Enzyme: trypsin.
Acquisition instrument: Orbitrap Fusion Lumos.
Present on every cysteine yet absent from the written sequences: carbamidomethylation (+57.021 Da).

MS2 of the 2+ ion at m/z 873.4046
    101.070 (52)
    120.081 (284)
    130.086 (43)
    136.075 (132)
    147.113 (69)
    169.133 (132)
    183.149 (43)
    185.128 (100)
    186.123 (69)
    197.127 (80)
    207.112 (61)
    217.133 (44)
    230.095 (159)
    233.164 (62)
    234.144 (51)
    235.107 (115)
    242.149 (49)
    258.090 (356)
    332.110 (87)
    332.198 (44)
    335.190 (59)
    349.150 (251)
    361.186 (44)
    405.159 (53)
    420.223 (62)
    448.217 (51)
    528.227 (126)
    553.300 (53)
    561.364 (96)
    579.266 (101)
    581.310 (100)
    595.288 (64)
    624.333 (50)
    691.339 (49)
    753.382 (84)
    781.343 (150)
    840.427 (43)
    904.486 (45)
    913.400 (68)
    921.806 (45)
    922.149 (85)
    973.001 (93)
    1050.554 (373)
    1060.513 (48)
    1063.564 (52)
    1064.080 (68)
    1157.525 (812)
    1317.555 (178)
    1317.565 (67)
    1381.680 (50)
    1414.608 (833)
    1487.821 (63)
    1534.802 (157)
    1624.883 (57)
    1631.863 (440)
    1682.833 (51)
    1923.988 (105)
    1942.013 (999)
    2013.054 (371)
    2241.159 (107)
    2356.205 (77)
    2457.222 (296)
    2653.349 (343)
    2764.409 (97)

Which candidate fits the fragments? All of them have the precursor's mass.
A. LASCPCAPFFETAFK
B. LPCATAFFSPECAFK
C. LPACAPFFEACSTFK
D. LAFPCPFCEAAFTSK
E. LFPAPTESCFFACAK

The answer is D. b and y ions matched: 3 for A, 1 for B, 1 for C, 14 for D and 2 for E.

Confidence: near certain
Identified fragments:
* 120.081 = imm. F
* 130.086 = y1-NH3
* 147.113 = y1
* 185.128 = b2
* 234.144 = y2
* 332.198 = b3
* 335.190 = y3
* 405.159 = internal FPC
* 553.300 = y5
* 579.266 = y10^2
* 624.333 = y6
* 753.382 = y7
* 781.343 = y13^2
* 913.400 = y8
* 1157.525 = y10
* 1317.555 = y11
* 1414.608 = y12
Likely also present: YANVFLQPVTDDIAPGYHSIVQRPMDLSTIK, 4+, precursor 872.95. Ions: b2 235.107, b3 349.150, b4 448.217, b5 595.288, y13 1487.821, y14 1624.883, y17 1942.013, y18 2013.054, y20 2241.159, y22 2457.222, y24 2653.349